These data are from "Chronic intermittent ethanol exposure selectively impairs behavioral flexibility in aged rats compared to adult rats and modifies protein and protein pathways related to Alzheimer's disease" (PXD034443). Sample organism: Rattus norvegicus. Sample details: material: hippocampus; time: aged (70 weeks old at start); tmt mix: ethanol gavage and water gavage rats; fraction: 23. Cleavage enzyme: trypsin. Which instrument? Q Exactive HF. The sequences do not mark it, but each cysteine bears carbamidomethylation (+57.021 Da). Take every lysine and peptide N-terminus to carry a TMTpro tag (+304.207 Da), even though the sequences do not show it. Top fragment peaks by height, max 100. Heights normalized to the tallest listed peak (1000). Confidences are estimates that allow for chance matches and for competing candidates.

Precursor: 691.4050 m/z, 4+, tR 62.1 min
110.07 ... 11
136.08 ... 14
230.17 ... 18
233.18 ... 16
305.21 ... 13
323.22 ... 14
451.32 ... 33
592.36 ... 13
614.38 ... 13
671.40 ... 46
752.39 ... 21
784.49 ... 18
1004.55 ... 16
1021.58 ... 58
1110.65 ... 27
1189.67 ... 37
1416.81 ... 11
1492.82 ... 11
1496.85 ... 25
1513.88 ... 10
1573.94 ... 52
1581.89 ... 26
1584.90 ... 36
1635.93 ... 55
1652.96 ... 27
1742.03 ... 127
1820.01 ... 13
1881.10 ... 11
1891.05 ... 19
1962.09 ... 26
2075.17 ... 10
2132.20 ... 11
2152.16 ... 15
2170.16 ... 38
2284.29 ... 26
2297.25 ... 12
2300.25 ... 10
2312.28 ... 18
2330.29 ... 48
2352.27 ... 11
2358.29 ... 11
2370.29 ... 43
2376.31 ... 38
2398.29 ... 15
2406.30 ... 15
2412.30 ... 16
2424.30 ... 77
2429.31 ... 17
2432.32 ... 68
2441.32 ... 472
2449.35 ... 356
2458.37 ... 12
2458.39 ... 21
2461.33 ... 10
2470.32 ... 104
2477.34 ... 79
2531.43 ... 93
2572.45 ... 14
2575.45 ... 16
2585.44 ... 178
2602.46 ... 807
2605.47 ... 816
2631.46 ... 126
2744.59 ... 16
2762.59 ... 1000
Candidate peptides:
* SLSCLRPAPPLRPSAALGYK (0.90)
Mods: only the fixed ones
Calculated monoisotopic mass: 2761.5922 Da
Precursor error: -0.5 ppm
Matched intensity: 32%
Bond coverage: 10 of 19
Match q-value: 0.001
Peptide ends: one end was not made by the enzyme
Order not fixed by the main ion series: S1-S3, L5-R6, P7-A8, P9-L11, P13-A16
Matched peaks:
m/z 136.08: Imm-Y
m/z 305.21: tag ion
m/z 451.32: y_1+
m/z 592.36: b_3+
m/z 614.38: y_2+
m/z 671.40: y_3+
m/z 752.39: b_4+
m/z 784.49: y_4+
m/z 1004.55: b_6-NH3+
m/z 1021.58: b_6+
m/z 1110.65: y_8+
m/z 1189.67: b_8+
m/z 1496.85: b_11+
m/z 1573.94: y_12+
m/z 1635.93: b_12-NH3+
m/z 1652.96: b_12+
m/z 1742.03: y_14+
m/z 1820.01: b_14-NH3+
m/z 1881.10: y_15-NH3+
m/z 1891.05: b_15-NH3+
m/z 1962.09: b_16-NH3+
m/z 2075.17: b_17-NH3+
m/z 2132.20: b_18-NH3+
m/z 2284.29: a_19+
m/z 2312.28: b_19+
m/z 2762.59: parent+